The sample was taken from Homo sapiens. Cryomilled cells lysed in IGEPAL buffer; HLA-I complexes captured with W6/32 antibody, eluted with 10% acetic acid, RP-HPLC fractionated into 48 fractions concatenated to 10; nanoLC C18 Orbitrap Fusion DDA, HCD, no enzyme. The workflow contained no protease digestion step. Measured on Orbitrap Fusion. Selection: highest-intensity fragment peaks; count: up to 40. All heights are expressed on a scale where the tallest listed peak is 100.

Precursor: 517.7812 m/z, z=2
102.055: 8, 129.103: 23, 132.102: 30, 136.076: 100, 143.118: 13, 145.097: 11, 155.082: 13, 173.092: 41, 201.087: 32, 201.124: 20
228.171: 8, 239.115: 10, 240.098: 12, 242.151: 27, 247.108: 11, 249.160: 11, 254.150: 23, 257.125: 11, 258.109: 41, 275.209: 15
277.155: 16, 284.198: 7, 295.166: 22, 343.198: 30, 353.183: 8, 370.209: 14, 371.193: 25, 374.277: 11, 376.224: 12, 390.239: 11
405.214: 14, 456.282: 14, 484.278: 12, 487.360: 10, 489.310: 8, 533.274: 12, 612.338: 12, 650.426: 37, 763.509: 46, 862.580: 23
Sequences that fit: {"AEGILQQYI": "almost certain"}
PTMs: none | Formula: C47H75N11O15 | Calculated monoisotopic mass: 1033.5444 Da | Explained intensity: 61% | Backbone bonds with an ion: 7 of 8 | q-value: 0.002 | Protein match: LIM and calponin homology domains-containing protein 1 (LIMCH1, Q9UPQ0) | Protein's organism: Homo sapiens | Residues the ladder does not order: A1-E2
Ions assigned: E immonium 102.055, y1 132.102, Y immonium 136.076, a2 173.092, b2 201.087, b3-H2O 240.098, internal LQ 242.151, internal QQ 257.125, b3 258.109, y2-H2O 277.155, internal GIL 284.198, y2 295.166, a4 343.198, b4-H2O 353.183, internal LQQ 370.209, b4 371.193, y3-H2O 405.214, a5 456.282, b5 484.278, y4-H2O 533.274, b6 612.338
Apparently also in the isolation window: ATVLYIVKK [z=2] - y2 275.209, y3 374.277, y4 487.360, y5 650.426, y6 763.509, y7 862.580